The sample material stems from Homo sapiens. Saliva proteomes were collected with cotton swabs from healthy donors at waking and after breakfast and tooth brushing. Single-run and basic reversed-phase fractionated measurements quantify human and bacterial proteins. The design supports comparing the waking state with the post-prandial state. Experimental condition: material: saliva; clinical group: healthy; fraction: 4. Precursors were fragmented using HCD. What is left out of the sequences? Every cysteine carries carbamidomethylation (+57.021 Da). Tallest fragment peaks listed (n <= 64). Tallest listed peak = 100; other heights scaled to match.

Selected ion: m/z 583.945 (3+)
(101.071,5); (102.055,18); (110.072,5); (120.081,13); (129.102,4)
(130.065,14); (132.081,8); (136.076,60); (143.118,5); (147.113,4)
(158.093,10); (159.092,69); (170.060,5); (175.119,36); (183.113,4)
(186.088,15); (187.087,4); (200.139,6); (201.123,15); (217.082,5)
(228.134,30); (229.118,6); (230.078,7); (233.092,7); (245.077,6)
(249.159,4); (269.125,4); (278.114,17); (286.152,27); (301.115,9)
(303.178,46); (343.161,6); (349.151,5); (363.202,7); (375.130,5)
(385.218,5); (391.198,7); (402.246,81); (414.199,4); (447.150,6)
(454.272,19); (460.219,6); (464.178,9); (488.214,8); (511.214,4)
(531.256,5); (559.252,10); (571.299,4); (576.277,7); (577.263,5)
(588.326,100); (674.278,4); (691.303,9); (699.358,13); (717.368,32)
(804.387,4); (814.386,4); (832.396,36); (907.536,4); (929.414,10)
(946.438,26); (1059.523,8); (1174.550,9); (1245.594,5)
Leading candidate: GGIYNADLNDEWVQR
Chance of being right: 99%
Mods: none
Theoretical neutral mass: 1748.8118 Da
Share of listed intensity explained: 86%
Taxon: Homo sapiens
Neutral mass: 1748.813 Da
Fragment matches: 175.119: y_1, 303.178: y_2, 402.246: y_3, 588.326: y_4, 717.368: y_5, 832.396: y_6, 946.438: y_7, 1059.523: y_8, 1174.550: y_9, 1245.594: y_10, 228.134: b_3, 391.198: b_4, 576.277: b_6, 691.303: b_7, 804.387: b_8, 158.093: y_1-NH3, 286.152: y_2-NH3, 385.218: y_3-NH3, 571.299: y_4-NH3, 699.358: y_5-H2O, 814.386: y_6-H2O, 929.414: y_7-NH3, 488.214: b_5-NH3, 559.252: b_6-NH3, 674.278: b_7-NH3, 200.139: a_3, 363.202: a_4, 186.088: internal NA, 201.123: internal DL-CO, 217.082: internal DE-CO, 229.118: internal DL, 230.078: internal ND, 245.077: internal DE, 278.114: internal YN, 301.115: internal NAD, 343.161: internal DLN, 349.151: internal YNA, 414.199: internal NADL, 464.178: internal YNAD, 101.071: Q immonium, 102.055: E immonium, 136.076: Y immonium, 159.092: W immonium